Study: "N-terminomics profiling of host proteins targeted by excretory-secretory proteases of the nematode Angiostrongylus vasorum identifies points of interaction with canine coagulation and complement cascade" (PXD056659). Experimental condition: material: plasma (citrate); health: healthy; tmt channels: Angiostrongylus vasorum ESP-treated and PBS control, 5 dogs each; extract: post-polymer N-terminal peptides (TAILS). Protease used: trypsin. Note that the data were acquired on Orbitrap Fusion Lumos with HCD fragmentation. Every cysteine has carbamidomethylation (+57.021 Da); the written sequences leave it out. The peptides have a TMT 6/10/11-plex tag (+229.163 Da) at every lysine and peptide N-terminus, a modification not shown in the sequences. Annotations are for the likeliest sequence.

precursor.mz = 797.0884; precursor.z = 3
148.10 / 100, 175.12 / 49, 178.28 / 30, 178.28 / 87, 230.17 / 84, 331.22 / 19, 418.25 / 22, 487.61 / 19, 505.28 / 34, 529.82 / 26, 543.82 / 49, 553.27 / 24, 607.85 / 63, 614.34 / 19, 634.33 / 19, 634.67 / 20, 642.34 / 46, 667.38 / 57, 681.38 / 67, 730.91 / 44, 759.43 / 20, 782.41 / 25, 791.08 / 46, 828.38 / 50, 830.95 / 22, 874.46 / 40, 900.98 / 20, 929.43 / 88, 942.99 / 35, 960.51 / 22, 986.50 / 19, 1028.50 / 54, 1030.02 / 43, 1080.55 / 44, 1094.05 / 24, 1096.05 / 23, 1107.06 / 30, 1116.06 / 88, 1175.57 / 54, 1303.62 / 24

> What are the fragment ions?
- 175.12: y1
- 553.27: y4
- 828.38: y7
- 929.43: y8
- 1028.50: y9
- 1175.57: y10
- 1303.62: y11
- 830.95: y12^2
- 874.46: y13^2
- 942.99: y14^2
- 986.50: y15^2
- 1030.02: y16^2
- 331.22: b1
- 418.25: b2
- 505.28: b3
- 642.34: b4
- 543.82: b6^2
- 607.85: b7^2
- 681.38: b8^2
- 730.91: b9^2
- 960.51: b14-H2O^2
- 614.34: a4
- 791.08: precursor-H2O^3
- 230.17: intact tag

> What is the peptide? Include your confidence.
TSSHSKQFVTSSTTYNR, probability 0.99

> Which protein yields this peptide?
Fibrinogen A-alpha-chain (Q28243, Canis lupus), residues 420 to 436; the same sequence is also encoded elsewhere (other genes: 1).

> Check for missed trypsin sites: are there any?
Uncut after K6; total 1.

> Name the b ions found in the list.
b1, b2, b3, b4, b6, b7, b8 and b9.